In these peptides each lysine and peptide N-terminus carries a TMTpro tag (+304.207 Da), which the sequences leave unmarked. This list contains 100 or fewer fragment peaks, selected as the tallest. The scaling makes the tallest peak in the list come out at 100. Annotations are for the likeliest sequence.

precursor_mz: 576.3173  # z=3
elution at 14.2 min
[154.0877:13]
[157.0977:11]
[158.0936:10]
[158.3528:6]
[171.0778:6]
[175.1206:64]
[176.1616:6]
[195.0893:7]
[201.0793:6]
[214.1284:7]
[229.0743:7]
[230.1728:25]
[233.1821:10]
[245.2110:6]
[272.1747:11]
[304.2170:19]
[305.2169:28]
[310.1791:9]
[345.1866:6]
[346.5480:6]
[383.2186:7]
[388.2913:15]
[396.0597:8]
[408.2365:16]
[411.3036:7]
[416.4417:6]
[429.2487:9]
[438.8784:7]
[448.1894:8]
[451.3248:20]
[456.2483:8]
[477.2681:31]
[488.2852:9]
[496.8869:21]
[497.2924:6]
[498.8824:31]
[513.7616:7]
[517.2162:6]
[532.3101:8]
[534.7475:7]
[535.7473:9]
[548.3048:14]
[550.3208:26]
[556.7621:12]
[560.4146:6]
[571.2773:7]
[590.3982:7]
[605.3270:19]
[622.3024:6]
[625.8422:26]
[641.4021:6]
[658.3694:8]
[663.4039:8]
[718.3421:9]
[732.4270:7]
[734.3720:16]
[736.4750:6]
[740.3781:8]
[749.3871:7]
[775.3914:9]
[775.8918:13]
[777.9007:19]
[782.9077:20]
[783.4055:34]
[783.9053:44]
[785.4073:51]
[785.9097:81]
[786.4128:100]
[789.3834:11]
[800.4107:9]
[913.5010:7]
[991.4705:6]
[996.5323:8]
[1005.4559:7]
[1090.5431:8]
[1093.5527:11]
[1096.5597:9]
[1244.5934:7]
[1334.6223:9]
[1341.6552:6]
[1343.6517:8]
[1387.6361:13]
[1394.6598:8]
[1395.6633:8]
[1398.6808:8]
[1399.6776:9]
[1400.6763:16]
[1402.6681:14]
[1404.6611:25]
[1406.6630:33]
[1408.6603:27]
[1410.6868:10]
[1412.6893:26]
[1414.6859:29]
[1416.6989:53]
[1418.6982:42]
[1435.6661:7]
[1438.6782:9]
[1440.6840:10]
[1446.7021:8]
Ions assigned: 175.1206 = y(1) | 304.2170 = y(2)++ | 736.4750 = y(3) | 497.2924 = y(5)++ | 625.8422 = y(8)++ | 477.2681 = b(2) | 548.3048 = b(3) | 605.3270 = b(4) | 734.3720 = b(5) | 991.4705 = b(7) | 158.0936 = y(1)-NH3 | 590.3982 = y(2)-NH3 | 488.2852 = y(5)-H2O++ | 305.2169 = cleaved tag
Leading candidate: GDAGEQEEKR
Probability: 99%
Not ruled out: none found
Formula: C59[13C]14H121N17[15N]4O26
Calculated monoisotopic mass: 1725.9143 Da
Bond coverage: 7 of 9
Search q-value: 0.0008
Protein: Uncharacterized protein KIAA0513 (Kiaa0513, Q8R0A7)
Residues: 324-333
Organism: Mus musculus
Order taken from the database: G1-D2, Q6-E7

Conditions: The sample material stems from Mus musculus. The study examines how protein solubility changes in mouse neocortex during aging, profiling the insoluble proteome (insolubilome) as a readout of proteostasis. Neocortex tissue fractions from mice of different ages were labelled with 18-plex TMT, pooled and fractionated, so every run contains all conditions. Experimental condition: run type: fraction series; material: neocortex; fraction: basic pH fraction 30. Digestion was done with trypsin. The mass spectrometer used was Orbitrap Exploris 480, with HCD as the fragmentation method.